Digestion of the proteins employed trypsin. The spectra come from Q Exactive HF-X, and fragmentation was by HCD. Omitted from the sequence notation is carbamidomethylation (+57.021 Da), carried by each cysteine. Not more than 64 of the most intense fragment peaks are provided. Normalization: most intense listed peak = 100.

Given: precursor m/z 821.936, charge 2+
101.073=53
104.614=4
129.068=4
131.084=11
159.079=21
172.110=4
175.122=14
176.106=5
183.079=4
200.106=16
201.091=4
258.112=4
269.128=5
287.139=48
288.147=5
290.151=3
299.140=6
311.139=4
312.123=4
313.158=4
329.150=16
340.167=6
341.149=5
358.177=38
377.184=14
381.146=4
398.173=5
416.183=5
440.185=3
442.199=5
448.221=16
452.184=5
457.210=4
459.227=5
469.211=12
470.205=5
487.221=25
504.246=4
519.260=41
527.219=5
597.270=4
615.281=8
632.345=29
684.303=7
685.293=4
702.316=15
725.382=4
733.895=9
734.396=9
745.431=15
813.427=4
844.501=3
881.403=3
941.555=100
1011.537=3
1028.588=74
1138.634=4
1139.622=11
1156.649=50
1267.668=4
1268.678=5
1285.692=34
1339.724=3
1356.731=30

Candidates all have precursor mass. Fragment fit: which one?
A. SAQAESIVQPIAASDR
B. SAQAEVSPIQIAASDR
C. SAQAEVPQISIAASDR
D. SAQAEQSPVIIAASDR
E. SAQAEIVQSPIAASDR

Choice D (SAQAEQSPVIIAASDR).

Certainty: 99%
Peak annotations:
175.122  y1
290.151  y2
377.184  y3
448.221  y4
519.260  y5
632.345  y6
745.431  y7
844.501  y8
941.555  y9
1028.588  y10
1156.649  y11
1285.692  y12
1356.731  y13
159.079  b2
287.139  b3
358.177  b4
487.221  b5
615.281  b6
702.316  b7
1138.634  y11-H2O
1139.622  y11-NH3
733.895  y14-H2O^2
269.128  b3-H2O
340.167  b4-H2O
341.149  b4-NH3
469.211  b5-H2O
597.270  b6-H2O
684.303  b7-H2O
685.293  b7-NH3
131.084  a2
459.227  a5
813.427  p-NH3^2
172.110  AQ-CO internal
183.079  AE-H2O internal
200.106  AQ internal
201.091  AE internal
258.112  EQ internal
311.139  QAE-H2O internal
313.158  QSP internal
329.150  QAE internal
416.183  AEQS internal
442.199  EQSP internal
457.210  QAEQ internal
101.073  immonium Q
734.396  y14-H2O^2 isotope